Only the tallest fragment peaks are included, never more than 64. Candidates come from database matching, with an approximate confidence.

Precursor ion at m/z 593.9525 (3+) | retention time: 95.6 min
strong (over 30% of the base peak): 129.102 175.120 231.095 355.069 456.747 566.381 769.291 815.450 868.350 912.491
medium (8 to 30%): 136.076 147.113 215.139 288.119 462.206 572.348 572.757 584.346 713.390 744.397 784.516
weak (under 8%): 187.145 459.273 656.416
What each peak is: y1 175.120, y5 459.273, y6 572.348, y8 744.397, y9 815.450, y10 912.491, y10²⁺ 456.747, b7 769.291, b8 868.350
Rank 1: HIGADC(+57.02)DVPAGDIGVGAR (0.90)
Mods: carbamidomethylation on C6 | Elemental formula: C73H118N24O26S | Calculated mass: 1778.8370 Da | Neutral mass: 1778.836 Da | Stretches of unproven order: H1-D7, G11-D12, G14-A17

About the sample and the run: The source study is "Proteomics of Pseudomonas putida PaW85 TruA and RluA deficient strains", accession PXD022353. Sample species: Pseudomonas putida KT2440. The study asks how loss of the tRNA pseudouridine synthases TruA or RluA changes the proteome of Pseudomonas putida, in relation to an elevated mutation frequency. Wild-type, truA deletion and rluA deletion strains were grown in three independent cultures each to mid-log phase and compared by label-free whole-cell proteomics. Recorded for this sample: strain: PaW85 (KT2440 isogenic); material: whole cells; genotype: truA deletion; medium: M9 glucose + casamino acids; time: mid-log phase. The peptides result from digestion with trypsin. For these measurements the instrument was LTQ Orbitrap XL.